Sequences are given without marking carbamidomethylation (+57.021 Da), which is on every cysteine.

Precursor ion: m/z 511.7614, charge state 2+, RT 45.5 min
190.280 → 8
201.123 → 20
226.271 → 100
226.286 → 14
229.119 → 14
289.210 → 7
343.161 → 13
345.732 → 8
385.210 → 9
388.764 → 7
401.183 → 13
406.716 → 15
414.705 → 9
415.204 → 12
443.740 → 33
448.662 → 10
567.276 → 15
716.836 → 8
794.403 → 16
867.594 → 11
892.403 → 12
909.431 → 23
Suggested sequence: LDNLEQYK [0.99]
PTMs: none
Chemical formula: C45H71N11O16
Theoretical neutral mass: 1021.5080 Da
Intensity explained: 30%
Bonds covered: 4 of 7
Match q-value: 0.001
Source protein: Uncharacterized protein (CHLRE_12g547250v5, A0A2K3D6F3)
Position in protein: 74-81
Organism: Chlamydomonas reinhardtii
Observed mass: 1021.508 Da
Labelled peaks:
190.280 → 8 "n/a"
201.123 → 20 "a2"
226.271 → 100 "n/a"
226.286 → 14 "n/a"
229.119 → 14 "b2"
289.210 → 7 "n/a"
343.161 → 13 "b3"
345.732 → 8 "n/a"
385.210 → 9 "n/a"
388.764 → 7 "n/a"
401.183 → 13 "n/a"
406.716 → 15 "n/a"
414.705 → 9 "n/a"
415.204 → 12 "n/a"
443.740 → 33 "n/a"
448.662 → 10 "n/a"
567.276 → 15 "y4"
716.836 → 8 "n/a"
794.403 → 16 "y6"
867.594 → 11 "n/a"
892.403 → 12 "y7-NH3"
909.431 → 23 "y7"

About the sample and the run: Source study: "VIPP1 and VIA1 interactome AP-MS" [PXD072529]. The study covers Synechocystis sp. PCC 6803 and Chlamydomonas reinhardtii. Recorded for this sample: extract: co-immunoprecipitation eluate, in-gel trypsin digest. Proteolytic enzyme: trypsin. Fragmentation technique: HCD.